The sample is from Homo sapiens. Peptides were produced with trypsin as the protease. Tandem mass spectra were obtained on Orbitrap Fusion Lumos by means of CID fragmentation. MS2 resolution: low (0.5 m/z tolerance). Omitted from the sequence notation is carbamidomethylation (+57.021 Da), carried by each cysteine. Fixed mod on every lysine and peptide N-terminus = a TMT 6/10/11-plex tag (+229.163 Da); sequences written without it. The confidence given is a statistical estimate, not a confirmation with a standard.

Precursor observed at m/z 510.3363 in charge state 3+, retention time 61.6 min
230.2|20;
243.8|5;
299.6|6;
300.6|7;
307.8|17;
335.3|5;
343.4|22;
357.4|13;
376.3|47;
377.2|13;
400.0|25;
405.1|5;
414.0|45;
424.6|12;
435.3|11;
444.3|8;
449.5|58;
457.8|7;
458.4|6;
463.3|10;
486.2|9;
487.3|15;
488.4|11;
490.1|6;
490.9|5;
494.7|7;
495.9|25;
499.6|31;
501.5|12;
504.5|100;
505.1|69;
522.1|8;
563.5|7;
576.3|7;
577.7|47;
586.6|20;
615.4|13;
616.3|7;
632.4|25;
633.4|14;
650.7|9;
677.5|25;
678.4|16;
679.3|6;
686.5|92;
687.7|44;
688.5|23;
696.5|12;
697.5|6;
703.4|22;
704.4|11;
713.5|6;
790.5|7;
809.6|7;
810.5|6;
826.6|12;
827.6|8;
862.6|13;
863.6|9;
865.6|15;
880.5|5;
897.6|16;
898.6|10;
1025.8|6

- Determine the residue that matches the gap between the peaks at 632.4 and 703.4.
  The observed gap, 71.0, agrees with the residue mass of alanine (A), 71.0.

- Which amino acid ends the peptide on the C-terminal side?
  Lysine, written K.

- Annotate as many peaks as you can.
  376.3 y1 +K | 632.4 y3 +QQ | 703.4 y4 +A | 713.5 b4 | 357.4 b4^2 | 826.6 b5 +L | 414.0 b5^2 | 897.6 b6 +A | 449.5 b6^2 | 1025.8 b7 +Q | 577.7 b8^2 +Q | 487.3 y2-17 | 615.4 y3-17 | 563.5 y8-18^2 | 696.5 b4-17 | 809.6 b5-17 | 377.2 y1 13C | 616.3 y3-17 13C | 633.4 y3 13C | 697.5 b4-17 13C | 704.4 y4 13C | 827.6 b5 13C | 898.6 b6 13C

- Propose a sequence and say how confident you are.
  1. RLTLLAQQK, 99%

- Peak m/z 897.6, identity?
  For m/z 897.6, the assignment is b6: the first 6 residues (RLTLLA), charge 1+.

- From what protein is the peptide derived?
  Long-chain-fatty-acid--CoA ligase 4 (ACSL4, O60488), residues 622 to 630.